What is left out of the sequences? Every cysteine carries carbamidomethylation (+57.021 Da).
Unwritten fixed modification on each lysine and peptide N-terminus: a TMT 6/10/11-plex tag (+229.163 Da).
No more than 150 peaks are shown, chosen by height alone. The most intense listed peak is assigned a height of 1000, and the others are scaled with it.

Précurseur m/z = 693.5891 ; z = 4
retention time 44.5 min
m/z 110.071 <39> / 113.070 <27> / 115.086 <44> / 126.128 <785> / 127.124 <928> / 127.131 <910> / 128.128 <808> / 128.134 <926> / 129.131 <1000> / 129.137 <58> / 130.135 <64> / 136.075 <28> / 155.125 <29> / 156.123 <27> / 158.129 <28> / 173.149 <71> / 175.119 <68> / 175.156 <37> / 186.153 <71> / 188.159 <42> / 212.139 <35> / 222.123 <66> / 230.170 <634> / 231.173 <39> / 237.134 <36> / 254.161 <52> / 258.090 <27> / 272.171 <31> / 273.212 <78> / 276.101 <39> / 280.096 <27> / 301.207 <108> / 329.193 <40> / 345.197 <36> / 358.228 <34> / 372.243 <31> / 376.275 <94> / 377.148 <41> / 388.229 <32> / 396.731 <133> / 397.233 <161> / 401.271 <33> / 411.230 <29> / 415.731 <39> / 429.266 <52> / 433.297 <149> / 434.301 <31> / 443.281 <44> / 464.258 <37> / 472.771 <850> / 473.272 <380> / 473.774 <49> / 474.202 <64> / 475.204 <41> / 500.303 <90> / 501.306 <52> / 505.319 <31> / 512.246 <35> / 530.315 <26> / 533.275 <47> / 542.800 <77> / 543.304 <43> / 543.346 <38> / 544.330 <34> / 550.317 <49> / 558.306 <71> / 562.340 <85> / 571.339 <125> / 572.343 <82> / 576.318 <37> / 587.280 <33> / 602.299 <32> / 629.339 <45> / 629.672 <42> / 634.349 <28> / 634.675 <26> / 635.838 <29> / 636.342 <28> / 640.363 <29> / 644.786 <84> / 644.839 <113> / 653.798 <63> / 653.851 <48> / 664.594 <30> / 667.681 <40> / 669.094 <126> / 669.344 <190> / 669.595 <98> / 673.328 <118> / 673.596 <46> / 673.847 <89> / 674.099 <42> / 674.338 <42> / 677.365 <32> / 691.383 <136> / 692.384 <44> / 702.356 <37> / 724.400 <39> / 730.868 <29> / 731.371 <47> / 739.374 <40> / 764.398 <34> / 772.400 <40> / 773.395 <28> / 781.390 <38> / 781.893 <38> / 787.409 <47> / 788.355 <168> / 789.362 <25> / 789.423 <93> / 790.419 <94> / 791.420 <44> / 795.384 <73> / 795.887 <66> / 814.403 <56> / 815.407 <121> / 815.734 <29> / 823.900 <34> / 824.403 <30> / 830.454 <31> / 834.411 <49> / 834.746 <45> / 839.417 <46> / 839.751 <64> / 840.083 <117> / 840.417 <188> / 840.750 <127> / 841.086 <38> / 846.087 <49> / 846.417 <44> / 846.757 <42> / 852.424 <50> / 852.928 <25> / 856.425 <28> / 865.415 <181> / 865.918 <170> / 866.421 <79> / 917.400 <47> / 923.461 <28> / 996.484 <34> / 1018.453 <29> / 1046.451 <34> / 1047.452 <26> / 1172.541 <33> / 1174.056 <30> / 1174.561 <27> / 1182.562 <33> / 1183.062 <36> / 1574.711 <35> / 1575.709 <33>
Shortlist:
1. AGAEDDEEKGEGT(+79.97)PREEGK, 0.99
Molecular formula: C103[13C]12H187N27[15N]3O46P
Bonds covered: 17 of 18
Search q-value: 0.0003
Source protein: Zinc finger CCCH domain-containing protein 18 (ZC3H18, Q86VM9)
Residues: 150-168
Species: Homo sapiens
Residues whose order the peaks leave open: P14-R15
Ions assigned: 129.13 [reporter ion], 127.12 [reporter ion], 128.13 [reporter ion], 127.13 [reporter ion], 472.77 [y6(2+)], 128.13 [reporter ion], 126.13 [reporter ion], 230.17 [intact tag], 473.27 [y6(2+) iso1], 669.34 [p-98(4+) iso1], 865.42 [b13-98(2+)], 865.92 [b13-98(2+) iso1], 788.36 [b6], 433.30 [y2], 691.38 [y4], 669.09 [p-98(4+)], 673.33 [b5], 301.21 [b1], 669.60 [p-98(4+) iso2], 376.28 [y1], 562.34 [y3], 866.42 [b13-98(2+) iso2], 273.21 [a1], 542.80 [y8-98(2+)], 795.38 [b11(2+)], 558.31 [b4], 795.89 [b11(2+) iso1], 130.14 [reporter ion], 129.14 [reporter ion], 429.27 [b3], 473.77 [y6(2+) iso2], 731.37 [b10(2+) iso1], 917.40 [b7], 692.38 [y4 iso1], 543.30 [y8-98(2+) iso1], 231.17 [intact tag iso1], 415.73 [y5-17(2+)], 464.26 [y6-17(2+)], 702.36 [b9(2+)], 512.25 [PREE internal], 544.33 [y3-18], 1046.45 [b8], 823.90 [b12(2+)], 358.23 [b2], 401.27 [a3], 434.30 [y2 iso1], 830.45 [y5-17], 824.40 [b12(2+) iso1], 1018.45 [a8], 730.87 [b10(2+)], 635.84 [y10-98(2+)], 636.34 [y10-98(2+) iso1], 530.32 [a4], 1047.45 [b8 iso1], 789.36 [b6 iso1]

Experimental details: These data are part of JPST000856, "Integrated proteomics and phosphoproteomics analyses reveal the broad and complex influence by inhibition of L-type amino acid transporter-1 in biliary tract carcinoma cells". Species sampled: Homo sapiens. Sample details: strain: KKU-055; material: biliary tract cancer cells; extract: IMAC phosphopeptide enrichment. The sample was digested using trypsin. MS/MS acquired on Q Exactive.